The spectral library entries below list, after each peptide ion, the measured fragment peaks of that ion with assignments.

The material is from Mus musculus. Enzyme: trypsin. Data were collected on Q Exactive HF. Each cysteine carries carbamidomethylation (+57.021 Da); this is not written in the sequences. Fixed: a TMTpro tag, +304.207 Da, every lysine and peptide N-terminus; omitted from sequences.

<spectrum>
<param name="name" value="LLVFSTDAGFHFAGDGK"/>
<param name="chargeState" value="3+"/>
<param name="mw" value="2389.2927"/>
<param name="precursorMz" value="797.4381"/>
<mzs>120.0810 136.0758 159.0916 171.0765 173.1287 173.1497 175.1189 183.1130 183.1493 197.1284 199.0712 201.1233 211.1443 215.1391 217.0821 230.1701 232.1770 235.1077 241.0818 257.1395 285.1343 286.1034 304.1142 305.2141 315.2007 323.2245 329.1853 338.1611 360.1586 362.2361 369.2243 385.1983 388.2877 390.3036 404.2828 413.1929 418.2982 423.2374 432.7792 450.3170 451.1822 451.3199 488.2749 508.3412 517.3669 518.2809 519.3458 528.2197 531.3828 538.3187 538.3522 548.3003 550.3893 562.3522 565.3661 579.3787 580.3619 582.8654 591.8704 602.4561 623.3677 630.4509 641.4050 645.4251 647.4045 662.3818 680.3900 705.4352 709.4046 711.3629 733.4123 740.9525 746.9092 751.4272 776.4487 777.5190 791.4227 822.4902 840.4078 845.4687 846.5408 863.3685 863.4784 864.5528 898.4963 958.5522 976.5631 1035.5533 1080.6263 1102.4989 1103.5032 1151.6625 1208.6855 1222.6323 1327.7573 1355.7505 1437.7306 1438.8438 1439.7413 2434.1909</mzs>
<intensities>92 35 22 7 6 6 17 7 9 7 6 11 8 10 6 67 11 7 6 20 26 7 6 72 7 18 10 8 6 6 14 6 35 25 10 8 100 12 8 8 8 90 7 56 6 8 22 9 67 6 11 8 6 13 9 9 30 8 15 6 11 84 11 6 16 5 42 19 19 6 6 6 11 55 23 34 6 14 8 38 6 6 36 9 44 10 13 17 27 8 9 10 39 10 14 22 7 7 6 7</intensities>
<ann>"immonium F" "" "" "" "" "" "" "" "" "" "internal TD-H2O" "" "" "" "internal TD" "" "" "internal FS" "" "internal FH-CO" "internal FH" "internal STD-H2O" "internal STD" "tag ion" "" "" "" "" "" "" "" "" "" "a1" "" "internal AGFH" "b1" "" "" "" "internal FSTD" "y1" "" "y2" "" "y7++" "" "" "b2" "" "" "" "" "" "" "" "" "" "" "a3" "y3" "b3" "" "" "" "y4-H2O" "y4" "" "" "" "y5-H2O" "" "b11++" "y5" "" "b4" "" "" "" "" "b5-H2O" "" "" "b5" "y6" "" "" "y7" "b7" "" "" "b8" "b9" "" "a10" "b10" "" "" "" ""</ann>
</spectrum>
ID confidence: 99%

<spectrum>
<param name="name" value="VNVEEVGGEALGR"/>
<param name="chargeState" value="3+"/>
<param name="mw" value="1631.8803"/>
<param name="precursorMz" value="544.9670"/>
<mzs>120.0810 136.0758 155.0813 157.0969 157.1334 158.0923 169.1336 172.1078 175.1189 183.1127 185.1283 187.0713 188.6475 195.0761 197.1282 198.0872 201.0869 201.1234 202.6449 211.1074 214.1182 215.1137 216.0978 229.1181 230.1702 231.0971 232.1403 238.1183 241.0817 244.0926 248.1935 256.1288 258.1082 259.0923 259.1577 269.1242 271.1760 286.6897 287.1347 305.2141 309.2001 312.1600 315.1295 323.2245 328.1975 345.2240 354.2129 359.2399 371.2399 373.7221 376.2878 382.2081 383.1918 400.2188 404.2826 406.2614 416.2612 418.2980 428.2137 446.2724 451.3199 454.1931 463.2986 490.3308 491.2935 505.3304 517.3221 518.3257 526.2982 534.3361 543.3251 562.3310 589.3995 602.3257 617.3940 619.4188 641.3371 642.3203 657.3679 659.3473 675.4155 718.4430 718.4857 744.4000 744.4369 746.4371 758.4159 762.4478 847.4860 869.4456 875.4796 887.4584 916.5814 928.5863 929.5858 930.5912 931.5928 933.6006 959.4885 1016.5029</mzs>
<intensities>4 3 3 2 3 10 4 2 33 7 2 6 9 2 2 3 7 7 3 3 2 9 4 4 7 2 9 2 7 13 2 2 7 7 2 2 2 7 2 14 2 2 16 2 7 7 5 3 3 2 8 2 3 3 35 2 24 2 3 3 9 3 4 6 13 3 2 100 3 2 21 29 20 27 53 3 2 3 4 100 8 4 6 10 3 42 24 2 7 5 34 15 2 6 11 12 17 18 4 3</intensities>
<ann>"" "" "" "internal VG" "internal AL-CO" "y1-NH3" "" "" "y1" "" "internal AL" "internal GE" "" "" "" "" "internal EA" "internal VE-CO" "" "internal VE-H2O" "internal NV" "y2-NH3" "" "internal VE" "" "internal EE-CO" "y2" "" "internal EE-H2O" "internal GGE" "" "" "internal GEA" "internal EE" "" "" "" "" "" "tag ion" "" "" "internal GGEA" "" "y3-NH3" "y3" "" "" "" "" "a1" "" "" "" "b1" "" "y4" "" "" "" "" "" "" "a2" "" "" "" "b2" "" "" "" "" "a3" "y6" "b3" "" "y7-H2O" "y7-NH3" "" "y7" "" "a4" "" "" "" "b4" "y8" "" "a5" "y9-H2O" "b5" "y9" "" "" "" "" "" "" "" "y10"</ann>
</spectrum>
ID confidence: 99%

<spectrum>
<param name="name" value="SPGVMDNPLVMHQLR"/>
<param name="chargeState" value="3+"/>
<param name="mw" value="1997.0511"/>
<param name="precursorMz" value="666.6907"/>
<mzs>155.0815 155.0927 155.1179 158.0924 167.0816 175.1189 183.1492 185.0557 185.1646 196.0602 203.1214 211.1440 219.0795 226.1551 230.0771 230.1702 231.1555 232.1769 247.0747 249.0981 254.1495 266.1246 266.1499 269.1066 273.6638 277.1638 288.2024 291.1335 293.0763 305.2141 308.1600 310.2121 316.0957 323.1979 323.2249 342.6836 344.0906 361.1169 364.2510 368.1747 374.2358 379.2086 381.2245 382.2077 385.1895 391.2431 392.2181 392.2460 396.2361 397.1646 399.2350 416.2610 451.3195 454.2112 493.2887 496.2341 497.2858 500.2170 503.2527 510.2481 518.3260 529.2688 536.2944 543.2674 545.3182 546.3209 550.3170 551.7802 553.3205 578.3118 609.3173 614.2598 617.3942 644.3865 645.3892 684.3612 706.3724 765.4213 766.4019 776.4295 783.4297 793.4133 819.4556 890.4594 891.4575 896.5135 906.4970 908.4810 960.4761 976.5406 988.4700 993.5663 1005.4992 1107.6075 1118.5773 1205.6095 1222.6390 1233.6018 1353.6781 1606.8118</mzs>
<intensities>6 5 1 4 2 18 22 3 1 3 3 17 4 3 5 5 1 1 13 4 7 12 1 10 2 11 7 11 1 8 2 6 1 2 1 2 5 7 8 6 4 3 2 2 2 4 3 71 2 11 5 13 3 2 1 7 9 9 4 1 4 1 11 1 5 80 3 4 33 5 5 5 31 5 100 63 6 1 4 9 79 4 2 2 24 27 7 2 2 4 5 56 38 11 3 3 7 3 3 1</intensities>
<ann>"internal PG" "" "" "y1-NH3" "" "y1" "internal PL-CO" "" "" "" "" "internal PL" "internal MD-CO" "" "internal DN" "" "" "" "internal MD" "" "internal PGV" "internal HQ" "" "internal MH" "" "y4++" "y2" "" "" "tag ion" "" "internal PLV" "" "" "" "y5++" "" "internal MDN" "a1" "internal VMH" "" "internal HQL" "" "" "internal PGVM" "" "y6++" "b1" "" "internal MHQ" "y3-NH3" "y3" "" "" "" "internal VMHQ" "y8++" "internal PGVMD" "" "internal MHQL" "a3" "" "y4-NH3" "" "" "b3" "" "" "y4" "internal PLVMH" "" "internal PGVMDN" "a4" "" "b4" "y5" "internal PLVMHQ" "" "y6-NH3" "b5" "y6" "" "" "" "b6" "y7" "" "" "" "y8-NH3" "b7-NH3" "y8" "b7" "y9" "" "y10-NH3" "y10" "" "y11" "y14"</ann>
</spectrum>
ID confidence: 99%

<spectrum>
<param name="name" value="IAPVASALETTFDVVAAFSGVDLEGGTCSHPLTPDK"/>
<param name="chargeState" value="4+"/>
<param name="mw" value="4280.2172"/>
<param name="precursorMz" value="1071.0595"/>
<mzs>120.0810 136.0758 157.1335 159.0916 171.1491 175.1189 185.0922 185.1283 195.0764 201.1233 203.1028 212.1030 213.0869 215.1392 229.1184 230.1702 243.1339 244.0927 263.1026 293.6974 296.1238 297.1550 305.2141 314.1346 314.1707 326.1704 343.2317 359.1555 364.1500 378.7503 388.2875 390.3036 413.2611 418.2983 422.2663 448.2787 448.7798 451.3198 457.7852 465.1977 489.3358 514.3271 538.3522 548.3730 572.2242 578.8487 594.2407 600.2193 620.3672 629.3727 651.4359 654.3792 661.8860 663.4000 670.8912 685.4572 695.4056 744.4261 756.4944 764.4479 787.4022 792.9333 801.9389 808.4919 810.9440 819.4692 825.5160 837.4783 837.5157 840.4560 843.5262 851.9230 860.9816 877.5308 896.5535 908.4664 914.5633 920.4992 953.5434 956.5765 965.9786 974.5845 1016.0149 1027.6475 1044.0237 1087.5422 1113.4631 1136.6025 1152.5697 1154.6106 1156.6906 1161.0757 1196.5924 1198.6761 1200.4923 1232.1094 1257.7385 1282.1458 1573.7963 1620.8817</mzs>
<intensities>35 14 4 7 4 8 11 5 5 5 7 5 7 4 4 22 16 5 7 16 4 4 18 5 6 9 11 4 13 25 10 5 63 36 18 6 100 79 34 14 49 44 17 9 5 24 8 6 13 12 8 5 41 89 56 37 6 17 33 29 13 6 11 5 5 5 17 7 5 7 25 7 5 5 12 11 58 4 5 6 9 87 5 34 13 13 6 4 5 5 39 14 9 5 4 10 11 7 8 5</intensities>
<ann>"immonium F" "" "internal AL-CO" "" "" "" "internal PD-CO" "internal AL" "" "internal DL-CO" "internal TT" "" "internal PD" "internal LT" "internal DL" "" "internal LE" "internal EGG" "internal FD" "" "internal TPD-H2O" "" "tag ion" "internal TPD" "internal ALE" "" "" "internal SGVD" "internal TFD" "" "" "a1" "" "b1" "" "" "" "y1" "" "internal TTFD" "b2" "" "" "" "" "" "" "" "" "" "" "" "" "y3" "" "b4" "" "" "b5" "y4" "y12++" "" "" "" "" "" "b6-H2O" "" "" "" "b6" "y13++" "" "y5" "b7-H2O" "y14++" "b7" "" "" "y6-H2O" "y15++" "y6" "" "b8" "y17++" "y18++" "" "" "y19-NH3++" "" "b9" "y19++" "y20++" "y8" "" "y21++" "b10" "" "y12" "b13"</ann>
</spectrum>
ID confidence: 99%